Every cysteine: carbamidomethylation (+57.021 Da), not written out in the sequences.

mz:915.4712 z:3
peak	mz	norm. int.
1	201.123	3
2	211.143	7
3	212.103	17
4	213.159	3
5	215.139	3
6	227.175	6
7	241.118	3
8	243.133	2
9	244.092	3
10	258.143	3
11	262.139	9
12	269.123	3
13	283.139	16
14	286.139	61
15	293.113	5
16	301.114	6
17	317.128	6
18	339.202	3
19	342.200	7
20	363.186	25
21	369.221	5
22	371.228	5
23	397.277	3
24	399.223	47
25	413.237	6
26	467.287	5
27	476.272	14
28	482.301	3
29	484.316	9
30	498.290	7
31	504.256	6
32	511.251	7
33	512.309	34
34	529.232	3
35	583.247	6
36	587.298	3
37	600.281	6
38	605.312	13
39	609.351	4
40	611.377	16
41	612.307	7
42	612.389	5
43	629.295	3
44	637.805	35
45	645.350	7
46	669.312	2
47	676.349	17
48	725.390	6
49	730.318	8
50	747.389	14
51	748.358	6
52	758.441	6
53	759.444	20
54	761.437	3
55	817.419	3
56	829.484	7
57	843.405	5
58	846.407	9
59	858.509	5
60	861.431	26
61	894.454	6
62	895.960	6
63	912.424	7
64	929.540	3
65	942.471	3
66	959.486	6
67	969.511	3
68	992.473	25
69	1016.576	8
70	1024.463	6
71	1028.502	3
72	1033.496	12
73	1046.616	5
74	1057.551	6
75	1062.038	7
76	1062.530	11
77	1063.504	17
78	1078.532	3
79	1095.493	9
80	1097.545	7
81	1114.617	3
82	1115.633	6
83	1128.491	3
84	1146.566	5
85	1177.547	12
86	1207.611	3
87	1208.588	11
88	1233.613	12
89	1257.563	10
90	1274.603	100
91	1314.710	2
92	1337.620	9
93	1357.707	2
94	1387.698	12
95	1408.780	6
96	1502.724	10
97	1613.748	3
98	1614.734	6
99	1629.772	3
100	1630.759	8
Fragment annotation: y2 at 262.139, y3 at 363.186, y4 at 476.272, y5 at 605.312, y6 at 676.349, y7 at 747.389, y8 at 861.431, y9 at 992.473, y10 at 1063.504, y11 at 1177.547, y12 at 1274.603, y12++ at 637.805, y13 at 1387.698, y14 at 1502.724, y15 at 1630.759, b3 at 286.139, b4 at 399.223, b5 at 512.309, b6 at 611.377, b7 at 758.441, b8 at 829.484, b10 at 1114.617, b12 at 1357.707, y5-H2O at 587.298, y12-NH3 at 1257.563, y12-NH3++ at 629.295, y15-NH3 at 1613.748, b20-NH3++ at 1062.038, b23-NH3++ at 1233.613, a3 at 258.143, a4 at 371.228, a5 at 484.316, int(LP) at 211.143, int(PN) at 212.103, int(VL) at 213.159, int(IT) at 215.139, int(LL) at 227.175, int(EI) at 243.133, int(QD) at 244.092, int(PNA) at 283.139, int(NAM) at 317.128, int(AVLL) at 397.277, int(FANK(+43.01)) at 504.256, int(NK(+43.01)QD) at 529.232
Sequences that fit: {"DAVLLVFANK(+43.01)QDLPNAMNAAEITDK": 0.99}
Formula: C119H194N32O40S

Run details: Sample origin: Homo sapiens. Protein digestion was performed with trypsin. How were the ions fragmented? By HCD.